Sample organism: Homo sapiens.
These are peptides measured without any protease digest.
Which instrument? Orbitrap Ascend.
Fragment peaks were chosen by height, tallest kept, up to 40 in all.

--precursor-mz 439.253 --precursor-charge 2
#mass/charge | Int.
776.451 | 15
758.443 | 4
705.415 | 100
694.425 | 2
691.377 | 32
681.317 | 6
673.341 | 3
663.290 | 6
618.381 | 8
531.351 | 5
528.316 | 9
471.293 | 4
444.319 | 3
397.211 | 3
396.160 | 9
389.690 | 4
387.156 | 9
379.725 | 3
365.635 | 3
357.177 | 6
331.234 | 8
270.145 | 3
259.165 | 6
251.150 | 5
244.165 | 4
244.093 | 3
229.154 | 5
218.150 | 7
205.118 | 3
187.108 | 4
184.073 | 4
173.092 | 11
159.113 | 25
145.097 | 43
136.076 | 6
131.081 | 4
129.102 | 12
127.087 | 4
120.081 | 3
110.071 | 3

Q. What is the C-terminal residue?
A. Lysine (K).

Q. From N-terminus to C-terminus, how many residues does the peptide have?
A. Number of residues: 9.

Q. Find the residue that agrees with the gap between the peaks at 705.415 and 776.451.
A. Gap: 71.036 | Match: alanine (A) | Residue mass: 71.037

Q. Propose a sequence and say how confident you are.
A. TASSSILAK
Match confidence: 0.99
Also possible: none

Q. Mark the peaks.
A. y1-H2O = 129.10, a2 = 145.10, b2 = 173.09, y2 = 218.15, y3 = 331.23, y8-H2O++ = 379.73, y4 = 444.32, y5 = 531.35, y6 = 618.38, y7 = 705.42, y8-H2O = 758.44, y8 = 776.45

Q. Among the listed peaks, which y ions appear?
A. y2, y3, y4, y5, y6, y7 and y8.

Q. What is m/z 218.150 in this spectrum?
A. Assignment for m/z 218.150: y2, i.e. the last 2 residues (AK), charge 1+.